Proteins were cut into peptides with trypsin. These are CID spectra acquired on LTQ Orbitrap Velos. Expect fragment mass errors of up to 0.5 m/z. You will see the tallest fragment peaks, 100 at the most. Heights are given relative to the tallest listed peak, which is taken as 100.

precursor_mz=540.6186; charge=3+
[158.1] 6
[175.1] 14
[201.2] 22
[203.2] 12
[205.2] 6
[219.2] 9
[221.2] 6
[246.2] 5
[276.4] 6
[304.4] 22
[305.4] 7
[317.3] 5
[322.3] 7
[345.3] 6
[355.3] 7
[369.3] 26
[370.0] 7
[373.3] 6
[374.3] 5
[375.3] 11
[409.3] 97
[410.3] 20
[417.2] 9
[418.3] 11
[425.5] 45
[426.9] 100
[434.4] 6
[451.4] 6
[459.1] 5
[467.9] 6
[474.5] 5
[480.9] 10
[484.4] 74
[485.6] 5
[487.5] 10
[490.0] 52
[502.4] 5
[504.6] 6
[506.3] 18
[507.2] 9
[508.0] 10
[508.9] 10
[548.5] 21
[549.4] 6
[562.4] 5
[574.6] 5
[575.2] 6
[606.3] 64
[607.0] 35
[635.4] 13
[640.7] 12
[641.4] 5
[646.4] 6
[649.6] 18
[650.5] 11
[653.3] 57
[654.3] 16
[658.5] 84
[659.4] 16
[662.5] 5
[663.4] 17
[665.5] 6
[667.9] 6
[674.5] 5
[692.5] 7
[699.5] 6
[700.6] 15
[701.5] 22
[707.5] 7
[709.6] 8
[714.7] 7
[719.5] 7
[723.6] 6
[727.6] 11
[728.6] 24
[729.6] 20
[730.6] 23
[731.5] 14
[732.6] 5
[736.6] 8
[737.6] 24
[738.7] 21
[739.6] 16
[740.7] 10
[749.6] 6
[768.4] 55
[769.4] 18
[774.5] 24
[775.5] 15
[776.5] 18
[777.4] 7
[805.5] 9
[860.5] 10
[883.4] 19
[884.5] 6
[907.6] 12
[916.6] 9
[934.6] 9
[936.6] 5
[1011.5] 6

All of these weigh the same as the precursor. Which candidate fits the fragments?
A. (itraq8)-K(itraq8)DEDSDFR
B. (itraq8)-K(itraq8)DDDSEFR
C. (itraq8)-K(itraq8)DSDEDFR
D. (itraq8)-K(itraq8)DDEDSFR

D, (itraq8)-K(itraq8)DDEDSFR.

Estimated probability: 99%
Matched peaks:
426.9,b2++
409.3,y3+
484.4,b3++
606.3,b5++
653.3,y5+
768.4,y6+
737.6,b1+
410.3,y3+ 13C
883.4,y7+
506.3,y4-H2O+
769.4,y6+ 13C
654.3,y5+ 13C
175.1,y1+
709.6,a1+
322.3,y2+
205.2,y3++
158.1,y1-NH3+
884.5,y7+ 13C